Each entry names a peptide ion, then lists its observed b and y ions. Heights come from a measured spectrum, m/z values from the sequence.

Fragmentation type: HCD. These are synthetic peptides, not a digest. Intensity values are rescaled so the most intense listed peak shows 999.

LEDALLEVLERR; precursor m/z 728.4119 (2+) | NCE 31
175.119 579 y1+
243.134 70 b2+
331.220 430 y2+
358.161 170 b3+
429.198 260 b4+
542.282 160 b5+
549.835 999 y9++
607.349 500 y10++
671.870 110 y11++
672.415 110 y5+
801.458 90 y6+
883.477 70 b8+
914.542 60 y7+
1281.705 80 b11+

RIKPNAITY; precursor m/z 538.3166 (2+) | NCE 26
283.129 666 y2+
397.256 999 b7++
398.287 222 b3+
447.780 777 b8++
680.420 111 b6+
793.504 666 b7+

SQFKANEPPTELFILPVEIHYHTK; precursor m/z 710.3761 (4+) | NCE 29
147.113 120 y1+
216.098 450 b2+
229.119 60 y5+++
248.160 70 y2+
343.174 30 y5++
363.166 90 b3+
385.219 70 y3+
399.716 50 y6++
403.196 50 b7++
451.722 170 b8++
548.283 140 y4+
550.772 50 b10++
562.298 999 b5+
615.293 100 b11++
618.840 360 y10++
646.356 70 y16+++
671.836 90 b12++
675.382 150 y11++
676.341 120 b6+
678.707 410 y17+++
685.342 280 y5+
745.370 70 b13++
748.917 270 y12++
798.426 280 y6+
805.384 639 b7+
858.454 60 b15++
864.448 30 b22+++
902.437 110 b8+
906.980 40 b16++
927.468 220 y7+
969.030 140 y16++
1017.557 110 y17++
1026.537 80 y8+
1123.589 969 y9+
1229.580 50 b11+
1236.674 200 y10+
1238.665 30 y21++

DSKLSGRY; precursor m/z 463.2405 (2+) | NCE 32
182.081 20 y1+
203.066 30 b2+
331.161 30 b3+
362.211 150 y6++
372.704 30 b7++
395.204 90 y3+
405.727 160 y7++
444.245 80 b4+
482.236 739 y4+
595.320 999 y5+
723.415 100 y6+

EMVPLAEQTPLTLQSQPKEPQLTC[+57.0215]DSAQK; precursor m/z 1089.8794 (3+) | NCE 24
261.090 699 b2+
360.159 200 b3+
433.241 100 y4+
641.333 200 b6+
751.369 150 y13++
770.375 100 b7+
809.346 50 y7+
898.434 50 b8+
922.944 50 y16++
999.482 150 b9+
1030.010 50 y18++
1135.078 799 y20++
1147.541 150 y10+
1185.602 350 y21++
1249.631 300 y22++
1276.584 50 y11+
1314.153 600 y23++
1349.671 500 y24++
1406.213 100 y25++
1454.740 999 y26++
1501.732 100 y13+